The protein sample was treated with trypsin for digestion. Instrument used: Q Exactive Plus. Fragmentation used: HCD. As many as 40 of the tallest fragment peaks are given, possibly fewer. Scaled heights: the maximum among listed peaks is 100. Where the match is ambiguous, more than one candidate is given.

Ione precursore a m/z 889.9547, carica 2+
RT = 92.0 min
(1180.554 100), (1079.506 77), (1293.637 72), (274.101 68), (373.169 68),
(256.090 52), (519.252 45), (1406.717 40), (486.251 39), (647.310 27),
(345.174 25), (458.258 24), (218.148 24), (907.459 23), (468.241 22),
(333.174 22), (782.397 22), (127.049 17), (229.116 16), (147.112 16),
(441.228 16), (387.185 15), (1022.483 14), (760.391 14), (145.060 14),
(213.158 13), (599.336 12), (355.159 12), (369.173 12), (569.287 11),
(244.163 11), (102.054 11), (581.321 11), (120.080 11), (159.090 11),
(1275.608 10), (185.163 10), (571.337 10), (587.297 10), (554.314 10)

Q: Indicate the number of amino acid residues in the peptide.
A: It has 16 residues.

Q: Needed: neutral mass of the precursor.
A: Neutral mass: 1777.895 Da; formula: (m/z − 1.00728) × 2.

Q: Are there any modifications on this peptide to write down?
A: No, none.

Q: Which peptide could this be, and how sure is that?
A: GSEVLLTGDFLQWDAK
How sure: near certain

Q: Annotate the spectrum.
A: 102.054 Imm-E, 120.080 Imm-F, 127.049 b2-H2O, 145.060 b2, 147.112 y1, 159.090 Imm-W, 185.163 internal-VL-CO, 213.158 internal-VL, 218.148 y2, 229.116 internal-EV, 256.090 b3-H2O, 274.101 b3, 333.174 y3, 345.174 a4, 355.159 b4-H2O, 373.169 b4, 387.185 internal-LTGD, 458.258 a5, 468.241 b5-H2O, 486.251 b5, 519.252 y4, 571.337 a6, 581.321 b6-H2O, 599.336 b6, 647.310 y5, 760.391 y6, 907.459 y7, 1022.483 y8, 1079.506 y9, 1180.554 y10, 1293.637 y11, 1406.717 y12

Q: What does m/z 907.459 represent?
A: Identity of m/z 907.459: y7 - the last 7 residues (FLQWDAK), charge 1+.

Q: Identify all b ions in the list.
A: b2, b3, b4, b5 and b6.